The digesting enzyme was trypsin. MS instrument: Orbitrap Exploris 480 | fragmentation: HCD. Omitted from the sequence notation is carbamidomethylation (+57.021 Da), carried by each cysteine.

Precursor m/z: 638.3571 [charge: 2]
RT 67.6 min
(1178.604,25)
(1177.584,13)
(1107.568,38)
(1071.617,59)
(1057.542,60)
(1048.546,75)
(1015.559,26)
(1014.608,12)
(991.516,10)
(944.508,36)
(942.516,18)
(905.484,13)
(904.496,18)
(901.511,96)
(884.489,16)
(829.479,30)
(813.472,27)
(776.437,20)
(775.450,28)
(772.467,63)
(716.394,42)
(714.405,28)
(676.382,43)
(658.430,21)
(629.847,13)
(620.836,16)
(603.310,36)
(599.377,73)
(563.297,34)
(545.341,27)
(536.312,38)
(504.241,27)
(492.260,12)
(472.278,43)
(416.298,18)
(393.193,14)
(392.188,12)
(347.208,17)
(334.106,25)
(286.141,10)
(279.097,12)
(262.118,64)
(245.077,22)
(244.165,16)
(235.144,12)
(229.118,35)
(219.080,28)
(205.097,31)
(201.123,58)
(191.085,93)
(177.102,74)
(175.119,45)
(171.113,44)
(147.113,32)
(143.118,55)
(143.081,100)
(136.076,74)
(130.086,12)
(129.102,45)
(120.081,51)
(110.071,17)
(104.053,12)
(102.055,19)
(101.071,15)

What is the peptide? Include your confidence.
* GFGLENLELKR: 99%

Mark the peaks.
- y(1), 175.119
- y(3), 416.298
- y(4), 545.341
- y(5), 658.430
- y(6), 772.467
- y(7), 901.511
- y(9), 1071.617
- y(9)(2+), 536.312
- b(2), 205.097
- b(3), 262.118
- b(5), 504.241
- y(7)-NH3, 884.489
- a(2), 177.102
- precursor-NH3(2+), 629.847
- Imm-E, 102.055
- Imm-F, 120.081
Another precursor seems to contribute: SMDEVDPELIK, 2+, precursor 638.31. Ions: y(1) 147.113, b(2) 219.080, b(3) 334.106, y(5) 599.377, y(6) 714.405, y(7) 813.472, y(8) 942.516, y(9) 1057.542